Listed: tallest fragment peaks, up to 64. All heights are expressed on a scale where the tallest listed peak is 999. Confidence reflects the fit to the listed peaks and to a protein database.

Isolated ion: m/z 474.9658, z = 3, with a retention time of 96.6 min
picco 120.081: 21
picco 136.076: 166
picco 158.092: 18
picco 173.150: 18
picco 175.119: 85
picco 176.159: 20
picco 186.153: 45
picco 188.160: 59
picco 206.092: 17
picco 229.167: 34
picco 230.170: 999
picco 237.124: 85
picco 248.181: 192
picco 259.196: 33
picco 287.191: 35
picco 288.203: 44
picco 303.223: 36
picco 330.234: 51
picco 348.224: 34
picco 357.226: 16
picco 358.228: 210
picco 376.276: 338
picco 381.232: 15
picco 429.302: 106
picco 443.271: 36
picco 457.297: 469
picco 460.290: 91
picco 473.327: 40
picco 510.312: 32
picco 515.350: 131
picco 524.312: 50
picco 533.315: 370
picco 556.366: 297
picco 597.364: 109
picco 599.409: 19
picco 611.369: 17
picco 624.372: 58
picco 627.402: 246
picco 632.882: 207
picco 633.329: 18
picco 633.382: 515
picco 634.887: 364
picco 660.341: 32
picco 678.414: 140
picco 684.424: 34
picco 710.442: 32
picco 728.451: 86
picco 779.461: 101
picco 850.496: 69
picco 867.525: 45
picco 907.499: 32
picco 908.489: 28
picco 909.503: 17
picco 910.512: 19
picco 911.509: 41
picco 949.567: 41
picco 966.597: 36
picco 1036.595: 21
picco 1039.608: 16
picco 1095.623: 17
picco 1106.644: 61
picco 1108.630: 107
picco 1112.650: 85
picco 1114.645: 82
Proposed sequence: (+229.16)-GAVVATYRK(+229.16)
Match confidence: very high, 99%
Lower-ranked matches: none
Monoisotopic mass: 1421.8760 Da; Taxon: Homo sapiens; Measured neutral mass: 1421.876 Da
Fragment assignments:
picco 120.081: 21 (unknown)
picco 136.076: 166 (imm. Y)
picco 158.092: 18 (unknown)
picco 173.150: 18 (unknown)
picco 175.119: 85 (unknown)
picco 176.159: 20 (unknown)
picco 186.153: 45 (unknown)
picco 188.160: 59 (unknown)
picco 206.092: 17 (unknown)
picco 229.167: 34 (unknown)
picco 230.170: 999 (whole tag)
picco 237.124: 85 (unknown)
picco 248.181: 192 (unknown)
picco 259.196: 33 (a1)
picco 287.191: 35 (b1)
picco 288.203: 44 (unknown)
picco 303.223: 36 (unknown)
picco 330.234: 51 (a2)
picco 348.224: 34 (y3^2)
picco 357.226: 16 (unknown)
picco 358.228: 210 (b2)
picco 376.276: 338 (y1)
picco 381.232: 15 (unknown)
picco 429.302: 106 (a3)
picco 443.271: 36 (unknown)
picco 457.297: 469 (b3)
picco 460.290: 91 (unknown)
picco 473.327: 40 (unknown)
picco 510.312: 32 (unknown)
picco 515.350: 131 (y2-17)
picco 524.312: 50 (b8^2)
picco 533.315: 370 (unknown)
picco 556.366: 297 (b4)
picco 597.364: 109 (unknown)
picco 599.409: 19 (a5)
picco 611.369: 17 (unknown)
picco 624.372: 58 (unknown)
picco 627.402: 246 (b5)
picco 632.882: 207 (unknown)
picco 633.329: 18 (unknown)
picco 633.382: 515 (unknown)
picco 634.887: 364 (unknown)
picco 660.341: 32 (unknown)
picco 678.414: 140 (y3-17)
picco 684.424: 34 (unknown)
picco 710.442: 32 (b6-18)
picco 728.451: 86 (b6)
picco 779.461: 101 (y4-17)
picco 850.496: 69 (y5-17)
picco 867.525: 45 (y5)
picco 907.499: 32 (unknown)
picco 908.489: 28 (unknown)
picco 909.503: 17 (unknown)
picco 910.512: 19 (unknown)
picco 911.509: 41 (unknown)
picco 949.567: 41 (y6-17)
picco 966.597: 36 (y6)
picco 1036.595: 21 (unknown)
picco 1039.608: 16 (unknown)
picco 1095.623: 17 (unknown)
picco 1106.644: 61 (unknown)
picco 1108.630: 107 (unknown)
picco 1112.650: 85 (unknown)
picco 1114.645: 82 (unknown)

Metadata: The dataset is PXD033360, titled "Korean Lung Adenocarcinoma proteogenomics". Sample from Homo sapiens. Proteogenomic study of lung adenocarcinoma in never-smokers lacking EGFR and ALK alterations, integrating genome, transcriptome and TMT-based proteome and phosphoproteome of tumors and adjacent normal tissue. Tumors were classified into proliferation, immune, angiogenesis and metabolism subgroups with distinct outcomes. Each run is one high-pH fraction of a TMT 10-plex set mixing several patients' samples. Sample conditions: material: lung tissue; clinical group: never-smoker lung adenocarcinoma without EGFR or ALK alteration; extract: tryptic peptides, high-pH reversed-phase fraction, global proteome; fraction: 19. The digesting enzyme was trypsin. Instrument used: Q Exactive. Fragmentation used: HCD.